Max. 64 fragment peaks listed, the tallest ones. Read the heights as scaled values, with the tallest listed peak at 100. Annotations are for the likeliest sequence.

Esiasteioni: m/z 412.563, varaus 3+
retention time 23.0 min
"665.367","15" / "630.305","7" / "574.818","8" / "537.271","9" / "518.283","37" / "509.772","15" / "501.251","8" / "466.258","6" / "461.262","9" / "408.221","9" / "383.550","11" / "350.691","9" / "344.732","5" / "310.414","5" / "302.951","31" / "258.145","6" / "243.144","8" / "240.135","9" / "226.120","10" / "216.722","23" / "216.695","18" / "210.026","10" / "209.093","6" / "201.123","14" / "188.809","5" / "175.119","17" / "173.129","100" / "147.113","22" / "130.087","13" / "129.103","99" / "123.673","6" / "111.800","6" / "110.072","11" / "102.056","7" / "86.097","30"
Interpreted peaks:
147.113 → y1
408.221 → y3
537.271 → y4
665.367 → y5
461.262 → y7²⁺
518.283 → y8²⁺
574.818 → y9²⁺
383.550 → y9³⁺
201.123 → b2
129.103 → y1-H2O
130.087 → y1-NH3
509.772 → y8-NH3²⁺
173.129 → a2
240.135 → KE-H2O internal
243.144 → NK internal
258.145 → KE internal
86.097 → imm(L/I)
102.056 → imm(E)
Ranked matches:
* SLNKQKENFK [0.99]
Mods: none | Calculated monoisotopic mass: 1234.6670 Da | Matched intensity: 70% | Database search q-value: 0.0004 | Measured neutral mass: 1234.667 Da

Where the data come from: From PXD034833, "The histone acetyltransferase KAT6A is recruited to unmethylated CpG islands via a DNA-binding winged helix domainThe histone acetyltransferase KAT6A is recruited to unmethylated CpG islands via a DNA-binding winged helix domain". Source species: Homo sapiens. Sample conditions: strain: HEK293; material: cells; extract: FLAG immunoprecipitation. Digestion was done with trypsin. Instrument: Q Exactive HF, HCD.